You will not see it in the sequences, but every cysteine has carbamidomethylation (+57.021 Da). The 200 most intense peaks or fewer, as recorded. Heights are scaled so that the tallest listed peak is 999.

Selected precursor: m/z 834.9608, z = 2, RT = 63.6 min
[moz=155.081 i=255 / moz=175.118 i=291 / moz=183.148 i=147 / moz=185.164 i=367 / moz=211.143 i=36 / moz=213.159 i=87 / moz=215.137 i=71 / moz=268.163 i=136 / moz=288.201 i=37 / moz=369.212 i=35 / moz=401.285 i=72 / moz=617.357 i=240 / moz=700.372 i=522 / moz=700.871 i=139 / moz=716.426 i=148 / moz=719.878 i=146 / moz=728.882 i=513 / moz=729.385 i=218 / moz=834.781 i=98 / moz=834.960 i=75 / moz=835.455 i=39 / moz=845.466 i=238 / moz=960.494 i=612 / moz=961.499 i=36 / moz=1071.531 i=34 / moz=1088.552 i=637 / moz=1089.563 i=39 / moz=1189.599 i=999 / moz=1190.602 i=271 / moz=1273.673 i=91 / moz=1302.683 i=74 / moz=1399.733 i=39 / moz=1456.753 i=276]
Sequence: LVGPLTQN[+0.9840]EVSELIR
Probability: 0.99
Modified residues: deamidation on N8 | Calculated mass: 1667.9094 Da | Precursor error: -1.4 ppm | Measured neutral mass: 1667.907 Da | Order taken from the database: L1-V2, S11-E12
Annotation: internal GP 155.081; y1 175.118; internal PL-CO 183.148; a2 185.164; internal PL 211.143; b2 213.159; internal LT 215.137; internal GPL 268.163; y2 288.201; internal GPLT 369.212; y3 401.285; y5 617.357; y12^2+ 700.372; y12^2+ M+1 700.871; y6 716.426; y13-H2O^2+ 719.878; y13^2+ 728.882; y13^2+ M+1 729.385; precursor^2+ 834.960; precursor^2+ M+1 835.455; y7 845.466; y8 960.494; y8 M+1 961.499; y9-NH3 1071.531; y9 1088.552; y9 M+1 1089.563; y10 1189.599; y10 M+1 1190.602; y11 1302.683; y12 1399.733; y13 1456.753

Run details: Ancient dental calculus from individuals of the western Eurasian steppe, from the Eneolithic to the Late Bronze Age, was analysed by shotgun palaeoproteomics. The aim was to detect dietary milk proteins and their animal source, and to test whether dairying began at the start of the Early Bronze Age. Each run is one individual's calculus extract. For digestion, trypsin was used. Instrument used: Q Exactive HF.